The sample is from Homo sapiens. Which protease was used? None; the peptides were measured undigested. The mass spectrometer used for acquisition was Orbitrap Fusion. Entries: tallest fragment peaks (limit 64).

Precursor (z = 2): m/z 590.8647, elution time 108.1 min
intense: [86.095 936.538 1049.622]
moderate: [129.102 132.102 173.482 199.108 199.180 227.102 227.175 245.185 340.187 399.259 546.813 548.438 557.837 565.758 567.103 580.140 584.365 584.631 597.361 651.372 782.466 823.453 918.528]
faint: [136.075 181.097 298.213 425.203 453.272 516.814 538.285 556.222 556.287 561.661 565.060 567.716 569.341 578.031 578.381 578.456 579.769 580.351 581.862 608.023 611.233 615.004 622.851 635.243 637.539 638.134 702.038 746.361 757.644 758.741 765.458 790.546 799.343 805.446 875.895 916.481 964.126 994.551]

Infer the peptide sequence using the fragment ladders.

The neutral mass of the precursor (m/z 590.8647, 2+) is 1179.715 Da.

Starting from water plus a proton (19.018), the y series reads from the C-terminus:
y1 132.102: +113.084 = L/I
y2 245.185: +113.083 = L/I
y? 584.365: +339.180 = an unread stretch
y? 782.466: +198.101 = possibly P + T (order not shown)
The last y ion falls 398.26 short of MH+, which corresponds to an unread stretch

The b ions, taken from the N-terminus, build up from a proton (1.007):
b2 227.175: +226.168 = a gap consistent with L/I + L/I
b3 298.213: +71.038 = A
b4 399.259: +101.046 = T
b6 597.361: +198.102 = possibly P + T (order not shown)
b8 823.453: +226.092 = possibly E + P (order not shown)
b9 936.538: +113.085 = L/I
b10 1049.622: +113.084 = L/I
Spacing between the final b ion and MH+ minus water: 113.09 = L/I

Partial sequence: {226.168}AT{198.102}{226.092}LLL. Mass does not tell L from I, so L stands for either.

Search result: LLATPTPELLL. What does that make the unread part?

Gap 226.168 -> LL (226.168)
Gap 198.102 -> PT (198.100)
Gap 226.092 -> PE (226.095)
Its calculated mass is 1179.711 Da, and the precursor gives 1179.715.

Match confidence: 0.99
Fragment matches:
immonium L/I 86.095
y1 132.102
internal TP-H2O 181.097
internal TP 199.108
a2 199.180
internal PE 227.102
b2 227.175
y2 245.185
b3 298.213
internal PEL 340.187
b4 399.259
internal PTPE 425.203
internal PELL 453.272
internal PTPEL 538.285
p-H2O++ 581.862
y5 584.365
b6 597.361
internal PTPELL 651.372
y7 782.466
b8-H2O 805.446
b8 823.453
b9-H2O 918.528
b9 936.538
b10 1049.622